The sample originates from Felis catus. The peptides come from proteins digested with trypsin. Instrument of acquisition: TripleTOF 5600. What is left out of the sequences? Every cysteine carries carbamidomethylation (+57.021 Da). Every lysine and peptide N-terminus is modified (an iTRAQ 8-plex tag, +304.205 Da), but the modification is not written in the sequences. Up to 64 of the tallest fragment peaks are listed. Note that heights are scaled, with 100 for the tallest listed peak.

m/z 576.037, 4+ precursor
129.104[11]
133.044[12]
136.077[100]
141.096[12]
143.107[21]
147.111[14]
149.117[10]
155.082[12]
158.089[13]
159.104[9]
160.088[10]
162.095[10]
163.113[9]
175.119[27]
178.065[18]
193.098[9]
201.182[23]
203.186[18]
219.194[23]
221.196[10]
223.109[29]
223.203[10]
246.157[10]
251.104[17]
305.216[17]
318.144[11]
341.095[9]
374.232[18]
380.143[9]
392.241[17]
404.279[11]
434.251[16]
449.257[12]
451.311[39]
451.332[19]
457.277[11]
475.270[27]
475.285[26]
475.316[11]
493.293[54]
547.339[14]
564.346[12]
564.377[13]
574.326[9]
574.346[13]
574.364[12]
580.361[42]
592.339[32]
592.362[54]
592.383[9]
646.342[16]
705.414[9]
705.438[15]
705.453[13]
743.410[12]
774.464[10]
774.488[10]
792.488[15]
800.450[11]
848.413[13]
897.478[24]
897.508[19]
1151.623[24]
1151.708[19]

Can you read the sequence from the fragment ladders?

The precursor is at m/z 576.037, its charge is 4+, and its neutral mass is 2300.119 Da.

y series read C-terminus first; origin at water plus a proton (19.018):
y1 451.311: +432.293 = K(+304.21)
y2 580.361: +129.050 = E
y3 743.410: +163.049 = Y
y4 800.450: +57.040 = G
y5 897.508: +97.058 = P
The whole peptide (MH+) lies 1403.62 above the last y ion, matching an open gap

Beginning at a proton (1.007), read the b ions from the N-terminus:
b1 392.241: +391.234 = S with the terminal +304.21
b2 493.293: +101.052 = T
b3 592.362: +99.069 = V
b4 705.438: +113.076 = L/I
b5 792.488: +87.050 = S

b 792.488 plus y 897.508 differs from the neutral mass plus two protons by 612.14 = an open gap

From these steps alone: STVLS[612.14]PGYEK. Read L as L or I.

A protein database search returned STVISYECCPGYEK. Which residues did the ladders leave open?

YEC(cam)C(cam) weighs 612.167, for the gap of 612.14.
Its calculated mass is 2300.128 Da, and the precursor gives 2300.119.

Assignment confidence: secure
Fragment annotation:
imm. C(cam)	133.04
imm. Y	136.08
int. PGY	318.14
int. SYE	380.14
b1	392.24
y5^2	449.26
y1	451.31
b2-H2O	475.29
b2	493.29
a3	564.38
b3-H2O	574.35
y2	580.36
b3	592.36
b4	705.44
y3	743.41
b5-H2O	774.46
b5	792.49
y4	800.45
y5	897.51